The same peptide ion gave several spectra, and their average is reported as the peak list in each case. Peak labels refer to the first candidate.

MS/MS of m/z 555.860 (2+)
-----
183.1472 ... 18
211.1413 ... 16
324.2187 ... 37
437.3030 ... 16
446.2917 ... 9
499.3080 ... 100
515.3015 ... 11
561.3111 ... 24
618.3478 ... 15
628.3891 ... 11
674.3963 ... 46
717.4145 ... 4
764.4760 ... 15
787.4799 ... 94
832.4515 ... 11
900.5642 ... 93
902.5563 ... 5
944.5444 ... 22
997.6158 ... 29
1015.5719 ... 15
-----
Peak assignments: 183.1472 (a2); 211.1413 (b2); 324.2187 (b3); 437.3030 (b4); 446.2917 (y4); 499.3080 (y9(2+)); 561.3111 (y5); 674.3963 (y6); 764.4760 (b7); 787.4799 (y7); 900.5642 (y8); 997.6158 (y9)
Shortlist:
  LPLLIDVLSK (confidence 99%)
Modifications: none | Elemental formula: C53H95N11O14 | Monoisotopic mass: 1109.7060 Da | Cleavages seen: 7 of 9 | Stretches of unproven order: L8-K10

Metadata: Sample origin: Zea mays. Fragmentation by CID.